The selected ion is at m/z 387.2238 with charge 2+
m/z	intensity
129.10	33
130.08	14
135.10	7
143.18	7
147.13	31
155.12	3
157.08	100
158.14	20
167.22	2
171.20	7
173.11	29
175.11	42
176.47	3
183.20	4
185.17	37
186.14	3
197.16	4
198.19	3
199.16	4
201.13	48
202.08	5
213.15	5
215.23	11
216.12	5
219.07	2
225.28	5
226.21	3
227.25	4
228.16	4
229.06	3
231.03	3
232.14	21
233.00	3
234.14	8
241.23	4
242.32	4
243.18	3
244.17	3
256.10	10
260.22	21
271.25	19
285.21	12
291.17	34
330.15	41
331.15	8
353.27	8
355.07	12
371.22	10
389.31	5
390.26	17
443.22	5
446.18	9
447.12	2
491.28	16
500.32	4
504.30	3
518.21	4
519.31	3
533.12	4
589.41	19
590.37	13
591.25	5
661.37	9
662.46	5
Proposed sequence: AIAEEIK
Estimated probability: 99%
Alternative assignments: none found
Theoretical neutral mass: 772.4331 Da; Intensity explained: 35%; Bonds covered: 5 of 6; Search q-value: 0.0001; Source protein: Trehalase (MSMEG_4535, A0R0W9); Taxon: Mycolicibacterium smegmatis; Residues the ladder does not order: A1-I2
Peaks accounted for:
129.10	33	y1-H2O
130.08	14	?
135.10	7	?
143.18	7	?
147.13	31	y1
155.12	3	?
157.08	100	a2
158.14	20	?
167.22	2	b2-H2O
171.20	7	?
173.11	29	?
175.11	42	?
176.47	3	?
183.20	4	?
185.17	37	b2
186.14	3	?
197.16	4	?
198.19	3	?
199.16	4	?
201.13	48	?
202.08	5	?
213.15	5	?
215.23	11	?
216.12	5	?
219.07	2	?
225.28	5	?
226.21	3	?
227.25	4	?
228.16	4	a3
229.06	3	?
231.03	3	?
232.14	21	?
233.00	3	?
234.14	8	?
241.23	4	?
242.32	4	?
243.18	3	?
244.17	3	?
256.10	10	b3
260.22	21	y2
271.25	19	?
285.21	12	?
291.17	34	?
330.15	41	?
331.15	8	?
353.27	8	?
355.07	12	?
371.22	10	y3-H2O
389.31	5	y3
390.26	17	?
443.22	5	?
446.18	9	?
447.12	2	?
491.28	16	?
500.32	4	y4-H2O
504.30	3	?
518.21	4	y4
519.31	3	?
533.12	4	?
589.41	19	y5
590.37	13	?
591.25	5	?
661.37	9	?
662.46	5	?

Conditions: Sample from Mycolicibacterium smegmatis. Recorded for this sample: material: whole cells; medium: Middlebrook 7H9; time: mid-exponential phase (OD600 0.8); genotype: wild type. The digestion used trypsin. The instrument was Orbitrap Fusion. Low-resolution MS/MS; allow 0.5 m/z on fragment masses.